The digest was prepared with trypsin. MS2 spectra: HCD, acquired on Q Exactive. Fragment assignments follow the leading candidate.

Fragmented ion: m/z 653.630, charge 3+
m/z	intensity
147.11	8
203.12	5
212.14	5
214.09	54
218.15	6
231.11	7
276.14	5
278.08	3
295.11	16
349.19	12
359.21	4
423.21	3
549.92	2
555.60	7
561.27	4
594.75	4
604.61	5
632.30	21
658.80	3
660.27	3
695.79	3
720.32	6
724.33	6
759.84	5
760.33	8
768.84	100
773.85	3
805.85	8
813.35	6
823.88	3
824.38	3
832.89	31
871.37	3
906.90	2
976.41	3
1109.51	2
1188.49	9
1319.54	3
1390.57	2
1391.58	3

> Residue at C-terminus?
K = lysine.

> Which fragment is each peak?
- 147.11: y1
- 218.15: y2
- 349.19: y3
- 561.27: y5
- 724.33: y6
- 720.32: y13^2
- 768.84: y14^2
- 832.89: y15^2
- 555.60: y15^3
- 604.61: y16^3
- 295.11: b2
- 423.21: b3
- 805.85: b14^2
- 871.37: b15^2
- 906.90: b16^2
- 759.84: y14-H2O^2
- 760.33: y14-NH3^2
- 823.88: y15-H2O^2
- 824.38: y15-NH3^2
- 231.11: b2-CH4SO
- 359.21: b3-CH4SO
- 632.30: p-CH4SO^3
- 276.14: internal-M(+15.99)K

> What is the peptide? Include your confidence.
#1 FM(+15.99)KPGGENSRDYPDMAK, 99%